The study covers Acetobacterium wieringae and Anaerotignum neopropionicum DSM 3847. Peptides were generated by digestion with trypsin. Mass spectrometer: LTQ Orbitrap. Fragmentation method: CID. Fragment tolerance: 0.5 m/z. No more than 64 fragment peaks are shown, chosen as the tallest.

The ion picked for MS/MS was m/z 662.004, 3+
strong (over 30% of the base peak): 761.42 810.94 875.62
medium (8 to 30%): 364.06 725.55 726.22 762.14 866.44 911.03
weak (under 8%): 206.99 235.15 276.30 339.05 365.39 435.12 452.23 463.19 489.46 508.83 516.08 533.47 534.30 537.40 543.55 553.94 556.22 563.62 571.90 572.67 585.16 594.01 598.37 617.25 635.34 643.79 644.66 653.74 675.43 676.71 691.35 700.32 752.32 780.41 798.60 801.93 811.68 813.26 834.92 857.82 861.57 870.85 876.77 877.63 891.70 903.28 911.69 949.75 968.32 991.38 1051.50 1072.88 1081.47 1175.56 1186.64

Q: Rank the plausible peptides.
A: YAEVATYLGLPGKTDEEK
Certainty: high, 99%

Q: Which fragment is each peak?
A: 903.28 y8; 452.23 y8^2+; 508.83 y9^2+; 537.40 y10^2+; 594.01 y11^2+; 675.43 y12^2+; 726.22 y13^2+; 761.42 y14^2+; 810.94 y15^2+; 875.62 y16^2+; 235.15 b2; 364.06 b3; 463.19 b4; 534.30 b5; 968.32 b9; 752.32 y14-H2O^2+; 801.93 y15-H2O^2+; 866.44 y16-H2O^2+; 617.25 b6-H2O; 206.99 a2

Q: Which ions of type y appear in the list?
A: y8, y9, y10, y11, y12, y13, y14, y15 and y16.

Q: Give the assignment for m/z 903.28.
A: That's y8 at m/z 903.28, in other words the last 8 residues (PGKTDEEK), charge 1+.

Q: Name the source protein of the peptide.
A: Aldehyde-alcohol dehydrogenase (adhE, A0A136WFY6, Anaerotignum neopropionicum), residues 792 to 809.